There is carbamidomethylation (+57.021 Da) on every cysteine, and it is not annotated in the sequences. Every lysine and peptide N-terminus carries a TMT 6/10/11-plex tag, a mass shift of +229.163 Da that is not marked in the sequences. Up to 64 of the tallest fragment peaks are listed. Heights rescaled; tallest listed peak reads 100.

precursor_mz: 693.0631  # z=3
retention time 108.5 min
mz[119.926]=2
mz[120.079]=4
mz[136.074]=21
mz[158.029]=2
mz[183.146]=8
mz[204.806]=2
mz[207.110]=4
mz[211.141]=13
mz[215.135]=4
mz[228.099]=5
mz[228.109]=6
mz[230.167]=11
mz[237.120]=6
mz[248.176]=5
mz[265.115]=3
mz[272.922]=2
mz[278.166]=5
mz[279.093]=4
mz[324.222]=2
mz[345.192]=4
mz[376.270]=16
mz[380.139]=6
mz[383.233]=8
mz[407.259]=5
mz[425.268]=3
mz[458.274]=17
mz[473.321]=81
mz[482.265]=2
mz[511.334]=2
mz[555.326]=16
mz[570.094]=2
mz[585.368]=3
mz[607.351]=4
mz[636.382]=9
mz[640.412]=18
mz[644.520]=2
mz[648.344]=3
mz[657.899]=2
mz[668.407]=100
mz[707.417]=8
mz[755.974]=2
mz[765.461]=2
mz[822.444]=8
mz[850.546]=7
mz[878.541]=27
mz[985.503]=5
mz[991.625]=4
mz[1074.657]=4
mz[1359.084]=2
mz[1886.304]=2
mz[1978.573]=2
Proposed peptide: DLPIPLITYDAYPK
Est. probability: 99%
Modified residues: only the fixed ones; Calculated mass: 2076.1913 Da; Share of listed intensity explained: 84%; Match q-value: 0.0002
Labelled peaks:
- b4, 668.407
- y2, 473.321
- b6, 878.541
- imm(Y), 136.074
- a4, 640.412
- b2, 458.274
- y1, 376.270
- b3, 555.326
- LP internal, 211.141
- cleaved tag, 230.167
- y3, 636.382
- y5, 822.444
- y4, 707.417
- LP-CO internal, 183.146
- a6, 850.546
- TYD internal, 380.139
- TY-CO internal, 237.120
- y6, 985.503
- b7, 991.625
- b1, 345.192
- IT internal, 215.135
- b8-H2O, 1074.657
- YD internal, 279.093
- PLIT internal, 425.268
- TY internal, 265.115
- y9-NH3^2+, 648.344
- b5, 765.461
- LPI internal, 324.222

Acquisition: Biological source: Mus musculus. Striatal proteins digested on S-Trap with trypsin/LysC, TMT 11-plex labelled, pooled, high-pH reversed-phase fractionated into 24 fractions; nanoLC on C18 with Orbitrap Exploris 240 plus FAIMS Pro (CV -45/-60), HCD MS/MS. Recorded for this sample: run type: fraction series; material: striatum; mixed conditions: vehicle + L-dopa and sitagliptin + L-dopa; fraction: fraction 03. Enzymatic digestion was performed using trypsin. The mass spectrometer used was Orbitrap Exploris 240, with HCD as the fragmentation method.